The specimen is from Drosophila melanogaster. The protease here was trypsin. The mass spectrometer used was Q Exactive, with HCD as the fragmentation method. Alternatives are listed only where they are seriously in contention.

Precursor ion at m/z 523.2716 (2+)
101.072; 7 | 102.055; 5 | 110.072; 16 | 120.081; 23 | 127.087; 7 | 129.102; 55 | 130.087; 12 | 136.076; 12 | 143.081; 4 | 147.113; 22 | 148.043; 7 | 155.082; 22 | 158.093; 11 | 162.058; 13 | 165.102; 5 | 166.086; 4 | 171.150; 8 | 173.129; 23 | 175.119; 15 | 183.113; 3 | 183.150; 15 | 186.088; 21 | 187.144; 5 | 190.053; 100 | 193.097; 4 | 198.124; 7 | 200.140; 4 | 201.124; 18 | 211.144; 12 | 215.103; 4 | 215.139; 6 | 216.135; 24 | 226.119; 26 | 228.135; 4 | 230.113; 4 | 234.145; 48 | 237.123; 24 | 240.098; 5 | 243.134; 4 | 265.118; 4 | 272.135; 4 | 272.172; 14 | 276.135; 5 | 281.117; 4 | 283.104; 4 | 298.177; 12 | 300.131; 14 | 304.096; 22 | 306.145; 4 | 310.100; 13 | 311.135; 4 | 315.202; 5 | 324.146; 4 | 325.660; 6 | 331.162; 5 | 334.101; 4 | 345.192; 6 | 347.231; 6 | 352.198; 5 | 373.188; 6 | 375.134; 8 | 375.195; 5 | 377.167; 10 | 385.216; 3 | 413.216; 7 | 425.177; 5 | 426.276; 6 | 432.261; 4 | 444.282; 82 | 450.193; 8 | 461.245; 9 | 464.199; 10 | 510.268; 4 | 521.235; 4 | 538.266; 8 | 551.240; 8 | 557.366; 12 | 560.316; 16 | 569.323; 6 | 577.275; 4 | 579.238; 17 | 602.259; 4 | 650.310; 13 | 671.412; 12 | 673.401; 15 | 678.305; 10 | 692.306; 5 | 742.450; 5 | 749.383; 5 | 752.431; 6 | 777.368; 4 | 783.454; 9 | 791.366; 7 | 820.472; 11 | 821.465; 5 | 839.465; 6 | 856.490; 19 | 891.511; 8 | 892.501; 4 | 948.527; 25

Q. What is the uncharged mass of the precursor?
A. Evaluating 2 × (m/z − 1.00728) gives 1044.529 Da.

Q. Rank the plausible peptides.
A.
* [Acetyl]-M[Oxidation]NANLPISK - confident

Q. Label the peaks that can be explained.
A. y1 +K 147.113, y2 +S 234.145, y3 +I 347.231, y4 +P 444.282, y5 +L 557.366, y6 +N 671.412, y7 +A 742.450, y8 +N 856.490, b1 +[Acetyl]-M[Oxidation] 190.053, b2 +N 304.096, b3 +A 375.134, b5 +NL 602.259, y1-H2O 129.102, y1-NH3 130.087, y2-H2O 216.135, y4-H2O 426.276, y8-NH3 839.465, b2-CH4SO 240.098, b3-CH4SO 311.135, b4-CH4SO 425.177, b5-CH4SO 538.266, a1 162.058, int. PIS 298.177, int. NAN 300.131, int. NANL 413.216

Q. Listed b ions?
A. b1, b2, b3 and b5.

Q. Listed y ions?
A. y1, y2, y3, y4, y5, y6, y7 and y8.